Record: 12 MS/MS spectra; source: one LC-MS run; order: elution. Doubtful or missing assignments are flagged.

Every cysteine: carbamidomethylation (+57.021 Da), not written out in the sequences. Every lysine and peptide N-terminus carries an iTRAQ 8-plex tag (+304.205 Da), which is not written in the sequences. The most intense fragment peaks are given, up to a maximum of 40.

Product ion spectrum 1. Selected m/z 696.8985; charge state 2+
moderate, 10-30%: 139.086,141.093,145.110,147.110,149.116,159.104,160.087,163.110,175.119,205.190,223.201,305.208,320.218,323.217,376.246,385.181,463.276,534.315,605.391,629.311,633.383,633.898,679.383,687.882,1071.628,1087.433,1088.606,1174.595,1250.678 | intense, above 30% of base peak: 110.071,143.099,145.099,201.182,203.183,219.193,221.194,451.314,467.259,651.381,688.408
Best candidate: ASTYQSK
How sure: 0.90
Annotated peaks:
y1: 451.314
b1: 376.246
b2: 463.276
prec-H2O 2+: 687.882

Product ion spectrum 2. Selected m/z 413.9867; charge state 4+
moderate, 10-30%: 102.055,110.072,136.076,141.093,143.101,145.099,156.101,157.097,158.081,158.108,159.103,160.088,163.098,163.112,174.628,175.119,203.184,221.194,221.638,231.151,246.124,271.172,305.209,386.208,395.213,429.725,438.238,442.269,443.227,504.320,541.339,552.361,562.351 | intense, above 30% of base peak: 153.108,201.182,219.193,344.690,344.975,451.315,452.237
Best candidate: HVM(+15.99)TNLGEK
How sure: 0.99
Annotated peaks:
y1: 451.315
b1: 442.269
b1 2+: 221.638
b2: 541.339
b2 2+: 271.172
b3 2+: 344.690
b4 2+: 395.213
b5 2+: 452.237
y2-H2O: 562.351
b4-H2O 2+: 386.208
b5-H2O 2+: 443.227
imm E: 102.055
imm H: 110.072
tag ion: 305.209

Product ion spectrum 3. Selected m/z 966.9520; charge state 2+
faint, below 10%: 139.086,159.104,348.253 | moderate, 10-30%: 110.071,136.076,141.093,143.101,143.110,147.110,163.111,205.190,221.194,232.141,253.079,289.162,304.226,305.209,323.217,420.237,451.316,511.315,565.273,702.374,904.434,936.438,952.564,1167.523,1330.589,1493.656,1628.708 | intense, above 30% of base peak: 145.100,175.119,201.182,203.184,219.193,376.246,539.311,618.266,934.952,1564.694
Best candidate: AYYSDTGLEYSM(+15.99)GR
How sure: 0.90
Annotated peaks:
y1: 175.119
y2: 232.141
b1: 376.246
b2: 539.311
b3: 702.374
b5: 904.434
y5-CH4SO: 565.273
y11-CH4SO: 1167.523
y12-CH4SO: 1330.589
y13-CH4SO: 1493.656
a1: 348.253
a2: 511.315
prec-CH4SO 2+: 934.952
imm Y: 136.076

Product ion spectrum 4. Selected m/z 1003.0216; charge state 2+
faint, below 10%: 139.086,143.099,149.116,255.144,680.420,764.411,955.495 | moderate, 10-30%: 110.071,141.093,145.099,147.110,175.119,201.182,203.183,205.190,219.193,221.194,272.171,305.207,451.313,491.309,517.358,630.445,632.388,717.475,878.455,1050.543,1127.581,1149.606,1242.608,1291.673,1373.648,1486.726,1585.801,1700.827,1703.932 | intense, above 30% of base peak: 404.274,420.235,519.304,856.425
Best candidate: DVIMDTAVPSNTGQPR
How sure: 0.99
Annotated peaks:
y1: 175.119
y2: 272.171
y8: 856.425
y9: 955.495
y11: 1127.581
y12: 1242.608
y13: 1373.648
y14: 1486.726
y15: 1585.801
b1: 420.235
b2: 519.304
b3: 632.388
b5: 878.455
b7: 1050.543
b8: 1149.606
y2-NH3: 255.144
a2: 491.309

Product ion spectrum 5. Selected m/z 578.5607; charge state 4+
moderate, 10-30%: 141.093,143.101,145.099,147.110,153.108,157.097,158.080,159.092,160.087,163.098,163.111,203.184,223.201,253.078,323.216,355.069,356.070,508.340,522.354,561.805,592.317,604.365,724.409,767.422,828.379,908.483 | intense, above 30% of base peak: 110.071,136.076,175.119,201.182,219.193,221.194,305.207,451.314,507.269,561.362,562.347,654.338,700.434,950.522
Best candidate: SDFIVETQHPEAMAK
How sure: 0.90
Annotated peaks:
y1: 451.314
y2: 522.354
y6: 950.522
b2: 507.269
b3: 654.338
b4: 767.422
imm H: 110.071

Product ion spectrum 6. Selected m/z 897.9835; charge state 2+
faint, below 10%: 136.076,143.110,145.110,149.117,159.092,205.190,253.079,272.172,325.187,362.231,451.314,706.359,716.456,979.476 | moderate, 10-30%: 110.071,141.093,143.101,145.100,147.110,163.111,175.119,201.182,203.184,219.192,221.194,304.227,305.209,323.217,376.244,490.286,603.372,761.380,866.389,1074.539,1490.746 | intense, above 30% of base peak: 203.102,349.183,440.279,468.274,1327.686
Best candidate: YPGVAIEPVTDSSR
How sure: 0.90
Annotated peaks:
y1: 175.119
y3: 349.183
y7: 761.380
y10: 1074.539
y13: 1327.686
b1: 468.274
a1: 440.279
int(PGVA): 325.187
imm Y: 136.076

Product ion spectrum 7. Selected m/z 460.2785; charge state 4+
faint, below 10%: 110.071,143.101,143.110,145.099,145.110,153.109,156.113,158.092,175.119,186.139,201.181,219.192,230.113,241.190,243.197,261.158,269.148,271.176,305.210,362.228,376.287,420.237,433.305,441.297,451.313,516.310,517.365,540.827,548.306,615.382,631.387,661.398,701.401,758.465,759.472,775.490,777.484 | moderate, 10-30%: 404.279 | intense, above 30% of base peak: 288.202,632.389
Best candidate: DLDKPLLYPR
How sure: 0.75
Annotated peaks:
y1: 175.119
y5: 661.398
y6: 758.465
b1: 420.237
b4 2+: 540.827
y1-NH3: 158.092
tag ion: 305.210

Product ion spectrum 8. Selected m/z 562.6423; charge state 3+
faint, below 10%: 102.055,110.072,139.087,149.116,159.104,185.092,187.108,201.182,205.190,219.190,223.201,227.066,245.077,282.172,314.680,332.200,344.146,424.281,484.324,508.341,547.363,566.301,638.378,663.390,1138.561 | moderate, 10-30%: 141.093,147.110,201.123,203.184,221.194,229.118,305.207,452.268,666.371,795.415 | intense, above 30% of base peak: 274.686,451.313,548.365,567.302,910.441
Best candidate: FDVEDIDPK
How sure: 0.99
Annotated peaks:
y1: 451.313
y2: 548.365
y2 2+: 274.686
y3: 663.390
y3 2+: 332.200
b2: 567.302
b3: 666.371
b4: 795.415
b5: 910.441
b7: 1138.561
a1: 424.281
a3: 638.378
int(VE-CO): 201.123
int(ED-H2O): 227.066
int(VE): 229.118
int(ED): 245.077
imm E: 102.055

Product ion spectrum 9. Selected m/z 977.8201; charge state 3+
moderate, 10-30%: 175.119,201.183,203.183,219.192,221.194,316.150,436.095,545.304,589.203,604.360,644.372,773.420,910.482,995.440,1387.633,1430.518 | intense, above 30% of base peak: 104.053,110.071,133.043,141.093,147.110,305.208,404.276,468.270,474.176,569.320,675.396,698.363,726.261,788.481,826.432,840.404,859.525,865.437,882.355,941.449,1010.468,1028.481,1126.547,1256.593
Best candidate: VEAALAQSAFNGDNISEHEVEIQR
How sure: 0.90
Annotated peaks:
y1: 175.119
y4: 545.304
y5: 644.372
y6: 773.420
y7: 910.482
y9: 1126.547
b1: 404.276
b3: 604.360
b4: 675.396
b5: 788.481
b6: 859.525
y18-NH3 2+: 1028.481
imm H: 110.071

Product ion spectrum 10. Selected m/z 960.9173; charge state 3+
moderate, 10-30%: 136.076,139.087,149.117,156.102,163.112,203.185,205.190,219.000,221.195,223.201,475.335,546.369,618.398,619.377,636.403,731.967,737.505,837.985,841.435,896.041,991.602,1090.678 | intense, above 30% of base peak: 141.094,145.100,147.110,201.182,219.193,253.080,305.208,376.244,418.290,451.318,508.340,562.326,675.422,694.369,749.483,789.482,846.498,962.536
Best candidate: KIVTANNLDNVVEIIQGK
How sure: 0.99
Annotated peaks:
y1: 451.318
y2: 508.340
y3: 636.403
y4: 749.483
y6: 991.602
y7: 1090.678
b1: 737.505
b3 2+: 475.335
b6 2+: 618.398
b7 2+: 675.422
b8 2+: 731.967
b9 2+: 789.482
b10 2+: 846.498
b11 2+: 896.041
y3-NH3: 619.377
b10-NH3 2+: 837.985

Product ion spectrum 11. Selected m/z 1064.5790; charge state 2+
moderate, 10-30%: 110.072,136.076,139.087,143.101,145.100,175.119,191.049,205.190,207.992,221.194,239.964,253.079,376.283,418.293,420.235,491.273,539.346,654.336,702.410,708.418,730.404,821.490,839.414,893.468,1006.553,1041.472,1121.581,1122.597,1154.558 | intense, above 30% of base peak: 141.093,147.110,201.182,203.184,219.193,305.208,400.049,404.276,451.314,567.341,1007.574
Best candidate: VYYYLDWIEQK
How sure: 0.99
Annotated peaks:
y1: 451.314
y3: 708.418
y4: 821.490
y5: 1007.574
y6: 1122.597
b1: 404.276
b2: 567.341
b3: 730.404
b4: 893.468
b5: 1006.553
b6: 1121.581
a1: 376.283
a2: 539.346
a3: 702.410
imm Y: 136.076

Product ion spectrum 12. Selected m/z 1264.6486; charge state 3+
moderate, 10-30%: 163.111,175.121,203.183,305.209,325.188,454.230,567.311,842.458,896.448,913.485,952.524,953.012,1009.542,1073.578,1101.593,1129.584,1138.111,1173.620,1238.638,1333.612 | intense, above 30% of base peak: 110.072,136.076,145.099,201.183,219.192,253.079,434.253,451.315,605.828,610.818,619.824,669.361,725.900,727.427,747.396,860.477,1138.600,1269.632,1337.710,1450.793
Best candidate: EQGQLPGSHVLPVQELEEALGM(+15.99)SEADFEK
How sure: 0.99
Annotated peaks:
y1: 451.315
y3: 727.427
y4: 842.458
y5: 913.485
y7: 1129.584
y9: 1333.612
b1: 434.253
b4: 747.396
b5: 860.477
b8: 1101.593
b9: 1238.638
b9 2+: 619.824
b10: 1337.710
b10 2+: 669.361
b11: 1450.793
b11 2+: 725.900
b15 2+: 952.524
b17 2+: 1073.578
b18 2+: 1138.111
b19 2+: 1173.620
y9-CH4SO: 1269.632
b9-H2O 2+: 610.818
int(PVQ): 325.188
int(PVQE): 454.230
int(PVQEL): 567.311
imm H: 110.072

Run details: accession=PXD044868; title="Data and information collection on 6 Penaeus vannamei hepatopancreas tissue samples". The analysed material came from Penaeus vannamei. Sample conditions: material: hepatopancreas; treatment: white spot syndrome virus infection; time: 12 h post infection. Proteins were cut into peptides with trypsin. Instrument for these spectra: Q Exactive HF.